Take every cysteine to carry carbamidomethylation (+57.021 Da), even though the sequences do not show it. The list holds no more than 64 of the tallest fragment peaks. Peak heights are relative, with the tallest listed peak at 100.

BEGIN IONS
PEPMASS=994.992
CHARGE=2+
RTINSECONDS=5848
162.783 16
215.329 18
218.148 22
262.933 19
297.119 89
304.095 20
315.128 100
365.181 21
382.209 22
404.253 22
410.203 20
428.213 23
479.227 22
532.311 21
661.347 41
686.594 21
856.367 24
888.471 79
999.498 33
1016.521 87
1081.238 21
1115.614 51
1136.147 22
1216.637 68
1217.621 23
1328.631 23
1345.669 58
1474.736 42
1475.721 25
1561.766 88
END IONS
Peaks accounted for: b3 = 315.128, b3-H2O = 297.119, y14 = 1561.766, y9 = 1016.521, y8 = 888.471, y11 = 1216.637, y12 = 1345.669, y10 = 1115.614, y13 = 1474.736, y6 = 661.347, y9-NH3 = 999.498, b8-H2O = 856.367, b4 = 428.213, b12 = 1328.631, y4 = 404.253, y2 = 218.148, y5 = 532.311, b4-H2O = 410.203
Sequences that fit: {"EGQISEETVQNIEQSVAK": "confident"}
Backbone bonds with an ion: 12 of 17
Organism: Bacillus atrophaeus
Observed mass: 1987.969 Da
Residues whose order the peaks leave open: E1-Q3, N11-I12, S15-V16, A17-K18

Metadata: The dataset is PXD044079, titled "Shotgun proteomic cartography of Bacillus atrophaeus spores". Sample organism: Bacillus atrophaeus ATCC 9372. Shotgun proteomics was used to catalogue the proteome of Bacillus atrophaeus spores, a biological indicator used to test decontamination procedures. Four spore protein samples were analysed. Sample details: strain: ATCC 9372; material: spores; extract: SDS-PAGE single band, trypsin digest. The peptides come from proteins digested with trypsin. Measured on Q Exactive HF.